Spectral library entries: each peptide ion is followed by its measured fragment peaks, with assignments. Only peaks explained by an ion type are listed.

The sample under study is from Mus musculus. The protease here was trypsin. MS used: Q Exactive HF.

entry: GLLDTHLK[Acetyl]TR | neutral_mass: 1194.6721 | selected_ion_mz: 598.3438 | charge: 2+
mz;RelativeIntensity;Annotation
86.097;1000;L/I immonium
110.071;307;H immonium
126.091;99;K(ac)-NH3 immonium
143.118;701;a2
171.113;252;b2
175.119;154;y1
229.119;73;int LD
239.115;77;int TH
276.165;163;y2
284.197;66;b3
348.711;302;y5(2+)
399.234;362;y6(2+)
446.270;288;y3
456.747;142;y7(2+)
467.224;68;int LDTH
504.286;85;y8-H2O(2+)
513.289;267;y8(2+)
559.355;611;y4
589.340;66;precursor-H2O(2+)
696.415;478;y5
797.462;375;y6
894.472;56;y7-H2O
912.486;582;y7
1025.566;174;y8
Estimated confidence: high

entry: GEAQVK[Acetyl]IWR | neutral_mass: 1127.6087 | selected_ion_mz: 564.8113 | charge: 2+
mz;RelativeIntensity;Annotation
86.097;742;L/I immonium
126.092;583;K(ac)-NH3 immonium
159.076;437;a2
175.119;517;y1
187.071;704;b2
361.197;867;y2
474.282;349;y3
644.387;1000;y4
743.459;996;y5
871.508;275;y6
Estimated confidence: high

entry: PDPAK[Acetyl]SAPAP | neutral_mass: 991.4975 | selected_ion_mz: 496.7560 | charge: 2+
mz;RelativeIntensity;Annotation
70.066;769;P immonium
116.071;1000;y1
126.091;235;K(ac)-NH3 immonium
169.097;221;y2-H2O
187.107;64;y2
213.087;63;b2
240.135;48;int APA
284.160;133;y3
310.654;193;b6-H2O(2+)
319.660;71;b6(2+)
339.202;172;int PAK[Acetyl]
346.175;44;b7-H2O(2+)
381.171;53;b4
426.231;81;int PAK[Acetyl]S
551.281;102;b5
620.301;82;b6-H2O
638.312;64;b6
691.343;53;b7-H2O
709.352;118;b7
Estimated confidence: high

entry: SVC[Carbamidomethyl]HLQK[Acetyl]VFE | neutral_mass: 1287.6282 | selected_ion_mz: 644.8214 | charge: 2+
mz;RelativeIntensity;Annotation
110.072;149;H immonium
120.081;1000;F immonium
126.092;536;K(ac)-NH3 immonium
148.060;281;y1
295.128;402;y2
448.225;244;b7(2+)
597.277;170;b5
725.339;234;b6
895.450;325;b7
994.516;173;b8
Estimated confidence: high